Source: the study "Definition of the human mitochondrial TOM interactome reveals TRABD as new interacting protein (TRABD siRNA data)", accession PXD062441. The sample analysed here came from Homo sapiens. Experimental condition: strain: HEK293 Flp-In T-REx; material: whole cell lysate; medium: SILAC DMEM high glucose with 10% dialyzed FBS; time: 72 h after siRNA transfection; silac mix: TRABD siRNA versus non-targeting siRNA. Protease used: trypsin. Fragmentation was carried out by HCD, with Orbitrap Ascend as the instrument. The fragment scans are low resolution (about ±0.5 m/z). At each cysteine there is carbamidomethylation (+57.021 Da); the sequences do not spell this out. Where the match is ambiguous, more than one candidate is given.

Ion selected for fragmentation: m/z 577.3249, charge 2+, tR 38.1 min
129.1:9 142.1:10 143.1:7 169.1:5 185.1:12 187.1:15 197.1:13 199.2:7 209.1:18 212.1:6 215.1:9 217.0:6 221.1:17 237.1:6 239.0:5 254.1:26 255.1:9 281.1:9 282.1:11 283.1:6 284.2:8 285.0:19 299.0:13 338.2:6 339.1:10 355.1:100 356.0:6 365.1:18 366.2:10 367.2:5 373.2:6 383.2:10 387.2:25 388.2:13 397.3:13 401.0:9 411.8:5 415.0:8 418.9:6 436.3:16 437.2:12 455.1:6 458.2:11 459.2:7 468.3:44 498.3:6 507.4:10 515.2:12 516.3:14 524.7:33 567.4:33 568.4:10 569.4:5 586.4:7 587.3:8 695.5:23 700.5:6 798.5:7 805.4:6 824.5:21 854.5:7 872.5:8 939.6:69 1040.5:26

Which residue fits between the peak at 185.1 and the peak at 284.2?
A difference of 99.1 is observed; it matches valine (V), residue mass 99.1.

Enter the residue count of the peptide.
Peptide length = 10 residues.

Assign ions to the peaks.
y1 +R(+10.01) 185.1
y2 +V 284.2
y3 +L 397.3
y4 +A 468.3
y5 +V 567.4
y6 +Q 695.5
y7 +E 824.5
y8 +D 939.6
y9 +T 1040.5
b2 +LT 215.1
b4 +DE 459.2
b5 +Q 587.3
b2-H2O 197.1
a2 187.1

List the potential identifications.
LTDEQVALVR(+10.01) (prob. 99%)

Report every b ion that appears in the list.
b2, b4 and b5.

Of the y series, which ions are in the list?
y1, y2, y3, y4, y5, y6, y7, y8 and y9.

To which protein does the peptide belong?
Ribosome biogenesis protein BOP1 (BOP1, Q14137), residues 196 to 205.